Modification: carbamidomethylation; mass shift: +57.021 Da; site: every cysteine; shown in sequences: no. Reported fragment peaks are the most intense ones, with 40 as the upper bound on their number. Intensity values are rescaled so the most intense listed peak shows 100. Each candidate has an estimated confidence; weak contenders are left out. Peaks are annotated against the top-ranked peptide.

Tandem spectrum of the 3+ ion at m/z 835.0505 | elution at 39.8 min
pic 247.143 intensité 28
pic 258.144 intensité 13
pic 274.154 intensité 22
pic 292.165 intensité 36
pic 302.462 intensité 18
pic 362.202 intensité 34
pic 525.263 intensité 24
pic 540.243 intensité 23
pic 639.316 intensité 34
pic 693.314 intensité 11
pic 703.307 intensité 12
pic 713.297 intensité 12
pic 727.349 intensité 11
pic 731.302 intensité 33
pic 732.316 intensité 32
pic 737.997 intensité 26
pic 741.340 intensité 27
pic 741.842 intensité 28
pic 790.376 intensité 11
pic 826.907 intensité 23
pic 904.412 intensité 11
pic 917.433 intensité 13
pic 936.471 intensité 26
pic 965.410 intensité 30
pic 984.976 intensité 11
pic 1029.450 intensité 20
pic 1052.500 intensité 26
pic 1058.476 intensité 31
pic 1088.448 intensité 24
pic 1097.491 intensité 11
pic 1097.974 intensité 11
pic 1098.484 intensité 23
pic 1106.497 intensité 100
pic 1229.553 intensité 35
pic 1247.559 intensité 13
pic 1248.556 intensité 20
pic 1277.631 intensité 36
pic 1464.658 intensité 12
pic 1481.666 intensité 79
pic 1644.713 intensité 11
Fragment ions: y3 = 362.20; y4 = 525.26; y7 = 917.43; y9 = 1247.56; y11 = 1481.67; y11++ = 741.34; y13++ = 904.41; y15++ = 1029.45; y17++ = 1106.50; y17+++ = 738.00; b2 = 292.17; y2-NH3 = 258.14; y9-H2O = 1229.55; y11-NH3 = 1464.66; y17-H2O++ = 1097.49; y17-NH3++ = 1097.97; b2-H2O = 274.15; PGSYYY internal = 731.30; y11++ 13C = 741.84; y17-NH3++ 13C = 1098.48; y9 13C = 1248.56
Rank 1: KYPGSYYYPHW(ox)QQTYYSQK 75%; something unlisted 25%
Neutral mass: 2502.130 Da

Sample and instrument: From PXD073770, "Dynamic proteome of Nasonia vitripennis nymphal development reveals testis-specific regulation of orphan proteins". Sample from Nasonia vitripennis. The digestion used trypsin. Spectra were acquired on Q Exactive HF.